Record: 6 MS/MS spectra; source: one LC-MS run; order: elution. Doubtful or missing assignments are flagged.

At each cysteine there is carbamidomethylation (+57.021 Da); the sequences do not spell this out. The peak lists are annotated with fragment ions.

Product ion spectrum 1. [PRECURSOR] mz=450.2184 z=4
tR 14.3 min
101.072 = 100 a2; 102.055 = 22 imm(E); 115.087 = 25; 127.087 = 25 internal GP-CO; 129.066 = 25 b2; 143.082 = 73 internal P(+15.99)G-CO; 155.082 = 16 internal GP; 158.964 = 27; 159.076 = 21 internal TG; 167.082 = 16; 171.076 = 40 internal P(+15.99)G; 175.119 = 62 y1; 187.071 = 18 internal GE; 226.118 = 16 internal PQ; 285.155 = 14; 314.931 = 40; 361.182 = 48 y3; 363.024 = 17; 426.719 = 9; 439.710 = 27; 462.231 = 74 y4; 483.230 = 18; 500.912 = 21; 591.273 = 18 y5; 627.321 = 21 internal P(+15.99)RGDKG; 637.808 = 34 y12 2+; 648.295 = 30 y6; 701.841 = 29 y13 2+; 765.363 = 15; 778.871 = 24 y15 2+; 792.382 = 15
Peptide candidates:
* GAP(+15.99)GPQGP(+15.99)RGDKGETGER [medium, 70%]

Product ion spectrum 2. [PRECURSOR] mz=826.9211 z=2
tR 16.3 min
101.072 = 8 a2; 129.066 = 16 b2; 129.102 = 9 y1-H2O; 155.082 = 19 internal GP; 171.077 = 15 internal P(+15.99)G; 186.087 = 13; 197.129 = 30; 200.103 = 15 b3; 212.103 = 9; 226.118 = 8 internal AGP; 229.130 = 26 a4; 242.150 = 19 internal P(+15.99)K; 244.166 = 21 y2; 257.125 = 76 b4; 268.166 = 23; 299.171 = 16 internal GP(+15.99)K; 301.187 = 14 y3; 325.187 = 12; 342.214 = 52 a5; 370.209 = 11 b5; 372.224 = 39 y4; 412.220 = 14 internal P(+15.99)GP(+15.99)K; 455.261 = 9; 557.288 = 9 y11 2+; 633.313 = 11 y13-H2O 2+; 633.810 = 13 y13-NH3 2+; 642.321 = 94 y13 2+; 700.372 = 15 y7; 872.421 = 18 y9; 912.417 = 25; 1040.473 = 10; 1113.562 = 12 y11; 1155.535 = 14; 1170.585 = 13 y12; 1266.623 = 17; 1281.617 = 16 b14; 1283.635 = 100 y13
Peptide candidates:
* GAAGLP(+15.99)GP(+15.99)KGDRGDAGPK [medium, 75%]

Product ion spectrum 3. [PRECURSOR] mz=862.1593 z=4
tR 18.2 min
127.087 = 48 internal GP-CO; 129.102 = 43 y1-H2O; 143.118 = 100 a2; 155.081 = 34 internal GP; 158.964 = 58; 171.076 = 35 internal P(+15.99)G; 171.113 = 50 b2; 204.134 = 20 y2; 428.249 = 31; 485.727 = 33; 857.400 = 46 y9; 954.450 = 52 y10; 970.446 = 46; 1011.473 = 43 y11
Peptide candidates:
* GLVGEP(+15.99)GPAGSKGESGNKGEP(+15.99)GSAGPQGPPGPSGEEGK [very low, 30%]

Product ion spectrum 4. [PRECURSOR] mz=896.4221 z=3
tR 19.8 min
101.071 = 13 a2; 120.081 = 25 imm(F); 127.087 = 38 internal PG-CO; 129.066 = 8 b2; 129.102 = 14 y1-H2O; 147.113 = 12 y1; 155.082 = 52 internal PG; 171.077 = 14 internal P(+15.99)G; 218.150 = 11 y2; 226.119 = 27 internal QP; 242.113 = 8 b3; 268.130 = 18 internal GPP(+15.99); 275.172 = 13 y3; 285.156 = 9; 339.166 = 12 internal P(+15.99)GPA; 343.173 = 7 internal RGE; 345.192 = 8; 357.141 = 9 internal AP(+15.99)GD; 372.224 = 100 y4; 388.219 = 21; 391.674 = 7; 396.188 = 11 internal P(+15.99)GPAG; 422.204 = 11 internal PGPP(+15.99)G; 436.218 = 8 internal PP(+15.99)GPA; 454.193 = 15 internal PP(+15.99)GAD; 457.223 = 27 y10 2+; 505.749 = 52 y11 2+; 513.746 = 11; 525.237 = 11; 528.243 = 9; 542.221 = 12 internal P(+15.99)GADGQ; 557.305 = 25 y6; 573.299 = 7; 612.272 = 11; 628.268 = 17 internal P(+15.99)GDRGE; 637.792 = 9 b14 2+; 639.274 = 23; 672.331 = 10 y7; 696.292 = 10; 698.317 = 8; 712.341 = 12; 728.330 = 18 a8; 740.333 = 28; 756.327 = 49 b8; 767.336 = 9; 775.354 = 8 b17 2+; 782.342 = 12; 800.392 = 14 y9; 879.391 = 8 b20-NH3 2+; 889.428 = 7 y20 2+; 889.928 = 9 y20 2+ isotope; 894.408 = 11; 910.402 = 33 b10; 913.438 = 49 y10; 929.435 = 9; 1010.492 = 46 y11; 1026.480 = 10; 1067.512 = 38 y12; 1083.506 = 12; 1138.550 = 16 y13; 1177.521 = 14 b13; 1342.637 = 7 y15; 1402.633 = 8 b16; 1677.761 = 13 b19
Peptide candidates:
* GAP(+15.99)GDRGEPGPP(+15.99)GPAGFAGPP(+15.99)GADGQPGAK [low, 50%]
* GAPGDRGEP(+15.99)GPP(+15.99)GPAGFAGPP(+15.99)GADGQPGAK [very low, 15%]
The site of the modification is ambiguous.

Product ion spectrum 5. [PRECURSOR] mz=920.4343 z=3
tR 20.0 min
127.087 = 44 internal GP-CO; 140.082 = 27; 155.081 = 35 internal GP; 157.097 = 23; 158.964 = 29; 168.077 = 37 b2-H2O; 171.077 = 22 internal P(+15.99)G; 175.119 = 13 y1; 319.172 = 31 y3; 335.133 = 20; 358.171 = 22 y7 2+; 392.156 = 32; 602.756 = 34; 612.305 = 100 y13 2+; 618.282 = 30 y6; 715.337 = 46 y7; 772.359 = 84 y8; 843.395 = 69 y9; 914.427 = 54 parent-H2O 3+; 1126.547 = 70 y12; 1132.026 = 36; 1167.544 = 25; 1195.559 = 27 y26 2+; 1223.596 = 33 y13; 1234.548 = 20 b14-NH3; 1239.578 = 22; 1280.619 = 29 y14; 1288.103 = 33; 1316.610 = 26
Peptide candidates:
* QGPSGASGERGPP(+15.99)GPMGPP(+15.99)GLAGPP(+15.99)GESGR [very low, 35%]

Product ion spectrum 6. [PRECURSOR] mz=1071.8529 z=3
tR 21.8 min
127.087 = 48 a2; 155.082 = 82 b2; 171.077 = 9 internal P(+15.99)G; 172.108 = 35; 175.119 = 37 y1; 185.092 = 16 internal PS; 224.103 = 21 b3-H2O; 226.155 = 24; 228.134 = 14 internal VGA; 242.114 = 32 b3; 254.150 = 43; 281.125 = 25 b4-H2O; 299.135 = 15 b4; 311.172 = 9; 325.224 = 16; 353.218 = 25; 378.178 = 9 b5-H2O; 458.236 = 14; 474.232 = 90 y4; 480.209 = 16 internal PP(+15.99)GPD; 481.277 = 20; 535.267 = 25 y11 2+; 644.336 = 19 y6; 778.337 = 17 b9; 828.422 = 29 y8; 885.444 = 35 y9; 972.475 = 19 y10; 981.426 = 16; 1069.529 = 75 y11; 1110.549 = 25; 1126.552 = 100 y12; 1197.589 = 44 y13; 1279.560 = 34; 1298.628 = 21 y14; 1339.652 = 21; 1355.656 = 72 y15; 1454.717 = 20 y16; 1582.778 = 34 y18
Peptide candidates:
* GPSGPP(+15.99)GPDGNKGEP(+15.99)GVVGAVGTAGPSGPSGLP(+15.99)GER [very low, 20%]
* GPSGPP(+15.99)GP(+15.99)DGNKGEPGVVGAVGTAGPSGPSGLP(+15.99)GER [very low, 10%]
The site of the modification is ambiguous.

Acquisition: Source species: Homo sapiens. Human Achilles (energy storing) and anterior tibialis (positional) tendons from middle-aged and old donors were compared. Interfascicular matrix and fascicle regions were laser-captured separately for proteomics to test whether Achilles IFM is specialised and changes with ageing. Experimental condition: material: Achilles tendon; extract: interfascicular matrix (laser capture). The peptides result from digestion with trypsin. MS instrument: Q Exactive.